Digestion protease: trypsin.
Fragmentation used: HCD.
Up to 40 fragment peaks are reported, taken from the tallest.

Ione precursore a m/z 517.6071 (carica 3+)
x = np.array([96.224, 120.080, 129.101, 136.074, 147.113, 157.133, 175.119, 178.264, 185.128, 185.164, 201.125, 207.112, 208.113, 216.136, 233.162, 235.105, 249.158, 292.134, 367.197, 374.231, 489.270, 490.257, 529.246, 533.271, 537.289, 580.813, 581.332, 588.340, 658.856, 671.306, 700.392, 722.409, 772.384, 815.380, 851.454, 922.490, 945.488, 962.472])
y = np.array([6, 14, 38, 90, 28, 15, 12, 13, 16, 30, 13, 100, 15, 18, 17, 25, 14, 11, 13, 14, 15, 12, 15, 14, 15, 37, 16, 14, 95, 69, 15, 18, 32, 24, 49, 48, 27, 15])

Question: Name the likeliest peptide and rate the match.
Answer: AYGVSKEDLVDNLK
Confidence in the match: almost certain, 99%

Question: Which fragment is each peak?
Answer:
y1	147.113
y4	489.270
y5	588.340
y8	945.488
y9(2+)	537.289
y10(2+)	580.813
y12(2+)	658.856
b2	235.105
b3	292.134
y1-H2O	129.101
a2	207.112
int. SK	216.136
imm. Y	136.074

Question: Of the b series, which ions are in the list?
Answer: b2 and b3.

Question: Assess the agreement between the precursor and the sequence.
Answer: +0.4 ppm, based on a calculated m/z of 517.6069.